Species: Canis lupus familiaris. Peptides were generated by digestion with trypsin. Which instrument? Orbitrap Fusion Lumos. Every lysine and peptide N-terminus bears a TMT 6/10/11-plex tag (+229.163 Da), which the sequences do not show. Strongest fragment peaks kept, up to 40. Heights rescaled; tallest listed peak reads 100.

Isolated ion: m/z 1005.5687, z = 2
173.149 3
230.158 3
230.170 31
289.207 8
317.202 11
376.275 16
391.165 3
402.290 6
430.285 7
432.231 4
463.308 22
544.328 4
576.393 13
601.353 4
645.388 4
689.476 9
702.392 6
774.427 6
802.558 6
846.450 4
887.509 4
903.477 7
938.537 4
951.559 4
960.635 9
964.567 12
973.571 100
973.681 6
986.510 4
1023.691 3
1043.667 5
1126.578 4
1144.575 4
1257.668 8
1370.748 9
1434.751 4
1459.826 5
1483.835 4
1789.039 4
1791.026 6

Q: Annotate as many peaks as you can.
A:
- whole tag, 230.170
- a1, 289.207
- b1, 317.202
- y1, 376.275
- a2, 402.290
- b2, 430.285
- y2, 463.308
- b4, 544.328
- y3, 576.393
- b5, 601.353
- y4, 689.476
- b6, 702.392
- y5, 802.558
- b8, 846.450
- b9, 903.477
- y7, 960.635
- precursor-CH4SO^2, 973.571
- b10-CH4SO, 986.510
- y8-CH4SO, 1043.667
- b12-CH4SO, 1144.575
- b13-CH4SO, 1257.668
- b14-CH4SO, 1370.748
- b14, 1434.751
- y14-CH4SO, 1459.826
- b15-CH4SO, 1483.835

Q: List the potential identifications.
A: SLGGGTGSGM[Oxidation]GTLLISK
Match confidence: very high
Alternative assignments: nothing close